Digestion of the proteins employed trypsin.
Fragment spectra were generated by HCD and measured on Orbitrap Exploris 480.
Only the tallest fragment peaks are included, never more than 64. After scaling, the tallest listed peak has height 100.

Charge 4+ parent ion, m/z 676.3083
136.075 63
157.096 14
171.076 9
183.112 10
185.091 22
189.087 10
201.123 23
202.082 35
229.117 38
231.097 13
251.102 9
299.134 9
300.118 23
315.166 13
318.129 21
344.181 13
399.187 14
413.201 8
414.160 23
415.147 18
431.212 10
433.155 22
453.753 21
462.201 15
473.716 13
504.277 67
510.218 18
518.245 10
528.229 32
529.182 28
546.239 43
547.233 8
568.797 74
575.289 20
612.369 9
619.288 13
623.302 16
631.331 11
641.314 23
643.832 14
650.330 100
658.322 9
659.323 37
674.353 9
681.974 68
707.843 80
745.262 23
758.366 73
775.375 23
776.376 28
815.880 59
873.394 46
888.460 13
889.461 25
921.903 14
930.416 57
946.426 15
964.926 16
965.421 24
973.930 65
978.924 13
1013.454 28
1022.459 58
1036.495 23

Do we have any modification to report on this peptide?
No, there is none to report.

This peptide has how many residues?
24 residues.

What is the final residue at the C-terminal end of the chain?
Arginine, R.

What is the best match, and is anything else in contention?
LDSTELPSNDDTDYETGNLGHRPR
Confidence: 90%

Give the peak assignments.
  650.330 y11 2+
  707.843 y12 2+
  568.797 y10 2+
  758.366 y13 2+
  681.974 y18 3+
  504.277 y9 2+
  973.930 y17 2+
  136.075 immonium Y
  815.880 y14 2+
  1022.459 y18 2+
  930.416 y16 2+
  873.394 y15 2+
  546.239 b5
  229.117 b2
  659.323 b6
  528.229 b5-H2O
  1013.454 y18-H2O 2+
  965.421 y17-NH3 2+
  300.118 int STE-H2O
  641.314 b6-H2O
  414.160 int PSND
  201.123 a2
  185.091 int PS
  433.155 int DSTE
  453.753 y8 2+
  318.129 int STE
  964.926 y17-H2O 2+
  921.903 y16-NH3 2+
  157.096 int PS-CO
  399.187 b4-H2O
  344.181 int TEL
  231.097 int TE
  631.331 a6
  518.245 a5
  189.087 int ST
  431.212 int STEL
  299.134 int PSN
  171.076 int ST-H2O
Likely interfering peptide: SNIM(ox)LVGPTGC(cam)GK, charge 2, m/z 675.33; its peaks: b2 202.082, b3 315.166, b4 462.201, y6 619.288, b6 674.353, y8 775.375, y9 888.460